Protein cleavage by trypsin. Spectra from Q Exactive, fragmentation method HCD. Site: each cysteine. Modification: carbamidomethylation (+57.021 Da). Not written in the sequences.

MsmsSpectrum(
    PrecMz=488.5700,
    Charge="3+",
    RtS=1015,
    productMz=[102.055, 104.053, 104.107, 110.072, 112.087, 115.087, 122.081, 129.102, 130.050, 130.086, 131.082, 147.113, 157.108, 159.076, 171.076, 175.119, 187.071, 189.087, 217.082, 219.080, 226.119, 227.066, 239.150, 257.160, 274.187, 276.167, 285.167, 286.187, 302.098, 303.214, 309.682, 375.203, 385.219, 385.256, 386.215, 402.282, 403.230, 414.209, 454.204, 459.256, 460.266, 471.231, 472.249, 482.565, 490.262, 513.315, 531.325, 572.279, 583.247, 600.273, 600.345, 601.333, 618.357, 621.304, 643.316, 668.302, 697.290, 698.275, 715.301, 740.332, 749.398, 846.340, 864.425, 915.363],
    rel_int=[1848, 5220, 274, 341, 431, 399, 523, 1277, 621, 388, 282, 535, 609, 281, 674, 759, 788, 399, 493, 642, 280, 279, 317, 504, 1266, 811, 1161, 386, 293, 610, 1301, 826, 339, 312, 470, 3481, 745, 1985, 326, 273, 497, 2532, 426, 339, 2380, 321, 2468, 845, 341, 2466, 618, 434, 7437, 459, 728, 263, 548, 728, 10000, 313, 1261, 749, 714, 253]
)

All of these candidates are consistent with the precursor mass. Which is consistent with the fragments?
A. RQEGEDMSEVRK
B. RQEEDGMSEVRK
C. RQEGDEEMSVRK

A, i.e. RQEGEDMSEVRK.

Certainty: near certain, 99%
Peak annotations: Imm-E 102.055 | Imm-M 104.053 | Imm-R-NH3 112.087 | y1-H2O 129.102 | y1-NH3 130.086 | y1 147.113 | EG-CO internal 159.076 | EG internal 187.071 | SE-CO internal 189.087 | SE internal 217.082 | MS internal 219.080 | y4-H2O++ 257.160 | b2 285.167 | y2-NH3 286.187 | GED internal 302.098 | y2 303.214 | y5++ 309.682 | y6++ 375.203 | EVR internal 385.219 | y3-NH3 385.256 | a3 386.215 | y3 402.282 | b3 414.209 | b4-NH3 454.204 | b4 471.231 | SEVR internal 472.249 | parent-H2O+++ 482.565 | y4-H2O 513.315 | y4 531.325 | a5 572.279 | b5-NH3 583.247 | b5 600.273 | y5-H2O 600.345 | y5-NH3 601.333 | y5 618.357 | b6-H2O 697.290 | b6-NH3 698.275 | b6 715.301 | y6 749.398 | b7 846.340 | y7 864.425 | b8-H2O 915.363